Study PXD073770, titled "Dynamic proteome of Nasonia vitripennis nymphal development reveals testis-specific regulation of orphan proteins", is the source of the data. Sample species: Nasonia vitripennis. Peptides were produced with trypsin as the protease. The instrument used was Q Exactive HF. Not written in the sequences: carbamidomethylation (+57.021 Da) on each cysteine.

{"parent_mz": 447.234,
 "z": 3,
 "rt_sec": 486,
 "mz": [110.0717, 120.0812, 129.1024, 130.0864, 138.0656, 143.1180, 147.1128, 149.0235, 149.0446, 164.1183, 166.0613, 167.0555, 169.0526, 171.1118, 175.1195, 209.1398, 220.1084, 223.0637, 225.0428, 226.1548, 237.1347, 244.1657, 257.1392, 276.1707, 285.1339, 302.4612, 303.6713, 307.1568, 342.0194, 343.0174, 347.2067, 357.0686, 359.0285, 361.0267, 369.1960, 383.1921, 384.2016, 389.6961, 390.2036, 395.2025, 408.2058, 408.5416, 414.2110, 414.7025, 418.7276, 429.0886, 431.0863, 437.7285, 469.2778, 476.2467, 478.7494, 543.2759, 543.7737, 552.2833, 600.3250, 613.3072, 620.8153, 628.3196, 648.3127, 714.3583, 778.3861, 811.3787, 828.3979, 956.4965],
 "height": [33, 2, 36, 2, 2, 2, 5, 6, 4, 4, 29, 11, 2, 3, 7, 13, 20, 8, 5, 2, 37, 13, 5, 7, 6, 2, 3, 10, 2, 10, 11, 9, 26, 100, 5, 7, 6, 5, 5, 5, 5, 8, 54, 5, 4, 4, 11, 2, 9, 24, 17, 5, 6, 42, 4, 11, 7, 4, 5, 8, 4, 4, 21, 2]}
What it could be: {"VHFKNTHETAR": "secure, 99%"}
PTMs: none; Molecular formula: C58H90N20O17; Explained intensity: 44%; Bond coverage: 9 of 10; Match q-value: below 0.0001; Protein: Large ribosomal subunit protein uL22 (100118206, A0A7M7HJN3); Species: Nasonia vitripennis; Neutral mass: 1338.680 Da; Residues the ladder does not order: T9-A10
Matched peaks:
- 175.1195: y1+
- 347.2067: y3+
- 476.2467: y4+
- 613.3072: y5+
- 307.1568: y5++
- 714.3583: y6+
- 828.3979: y7+
- 414.7025: y7++
- 956.4965: y8+
- 478.7494: y8++
- 552.2833: y9++
- 620.8153: y10++
- 414.2110: y10+++
- 237.1347: b2+
- 384.2016: b3+
- 811.3787: y7-NH3+
- 543.2759: y9-H2O++
- 543.7737: y9-NH3++
- 209.1398: a2+
- 110.0717: immonium H
- 120.0812: immonium F